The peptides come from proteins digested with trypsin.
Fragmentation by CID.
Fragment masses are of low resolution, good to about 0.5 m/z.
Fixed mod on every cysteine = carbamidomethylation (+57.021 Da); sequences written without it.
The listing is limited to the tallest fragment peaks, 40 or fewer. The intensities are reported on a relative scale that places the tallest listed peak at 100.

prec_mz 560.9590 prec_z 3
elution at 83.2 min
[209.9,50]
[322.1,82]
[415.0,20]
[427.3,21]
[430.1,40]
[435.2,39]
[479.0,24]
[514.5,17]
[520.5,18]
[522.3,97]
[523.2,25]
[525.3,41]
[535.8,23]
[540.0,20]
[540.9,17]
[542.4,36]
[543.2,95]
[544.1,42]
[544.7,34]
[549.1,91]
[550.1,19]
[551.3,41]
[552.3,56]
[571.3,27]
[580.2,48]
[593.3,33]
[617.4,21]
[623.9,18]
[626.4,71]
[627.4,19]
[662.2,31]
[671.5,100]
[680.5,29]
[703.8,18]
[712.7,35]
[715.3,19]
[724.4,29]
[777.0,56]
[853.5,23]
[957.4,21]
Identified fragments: 322.1 is y2, 415.0 is b9^2, 427.3 is y7^2, 430.1 is b5, 435.2 is y3, 479.0 is b10^2, 522.3 is y4, 523.2 is y4 isotope, 535.8 is b11-18^2, 543.2 is b6, 544.1 is b6 isotope, 544.7 is b11^2, 571.3 is b12-18^2, 580.2 is b12^2, 593.3 is y5, 617.4 is y11-18^2, 623.9 is b13^2, 626.4 is y11^2, 662.2 is y12^2, 671.5 is b14-18^2, 680.5 is b14^2, 703.8 is y13-17^2 or y13-18^2, 712.7 is y13^2, 715.3 is b8, 724.4 is y6, 777.0 is y14^2, 853.5 is y7, 957.4 is b10
Putative peptide: GAETAITAIEMASLFR 0.99
Mods: none
Formula: C73H121N19O24S
Calculated mass: 1679.8553 Da
Share of listed intensity explained: 72%
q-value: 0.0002
Order not shown by the fragments: G1-A2, T7-A8, F15-R16